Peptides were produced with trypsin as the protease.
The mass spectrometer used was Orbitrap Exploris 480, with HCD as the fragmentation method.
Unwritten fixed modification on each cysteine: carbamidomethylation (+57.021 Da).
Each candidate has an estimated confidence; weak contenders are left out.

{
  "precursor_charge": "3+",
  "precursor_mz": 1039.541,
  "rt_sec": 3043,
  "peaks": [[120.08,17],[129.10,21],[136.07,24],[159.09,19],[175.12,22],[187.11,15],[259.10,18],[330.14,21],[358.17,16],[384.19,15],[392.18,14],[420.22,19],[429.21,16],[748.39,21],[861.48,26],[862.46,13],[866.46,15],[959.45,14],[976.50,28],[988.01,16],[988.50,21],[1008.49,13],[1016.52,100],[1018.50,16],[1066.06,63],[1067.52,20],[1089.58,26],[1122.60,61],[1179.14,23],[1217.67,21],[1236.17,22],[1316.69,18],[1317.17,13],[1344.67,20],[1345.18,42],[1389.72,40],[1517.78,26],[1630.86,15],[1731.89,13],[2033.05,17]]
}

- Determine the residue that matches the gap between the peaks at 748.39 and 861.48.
  The match is leucine or isoleucine (L/I): gap 113.09, residue mass 113.08.

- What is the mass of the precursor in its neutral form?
  From (m/z − 1.00728) × 3 we get 3115.601 Da.

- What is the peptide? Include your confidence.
  VSGNAGCNLLVGGWTLQGDKLDLSQLGSTR (90%)

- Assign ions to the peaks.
  175.12 = y_1 +R, 420.22 = y_4 +GST, 748.39 = y_7 +SQL, 861.48 = y_8 +L, 976.50 = y_9 +D, 1089.58 = y_10 +L, 1217.67 = y_11 +K, 1389.72 = y_13 +GD, 1517.78 = y_14 +Q, 1630.86 = y_15 +L, 1731.89 = y_16 +T, 866.46 = y_16^2+, 988.01 = y_18^2+ +GW, 1016.52 = y_19^2+ +G, 1066.06 = y_20^2+ +V, 1122.60 = y_21^2+ +L, 1179.14 = y_22^2+ +L, 1236.17 = y_23^2+ +N, 1344.67 = y_25^2+ +GC, 187.11 = b_2 +VS, 358.17 = b_4 +GN, 429.21 = b_5 +A, 1067.52 = b_11-H2O, 259.10 = internal SGN, 159.09 = imm. W, 1345.18 = y_25^2+ M+1

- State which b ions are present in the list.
  b2, b4 and b5.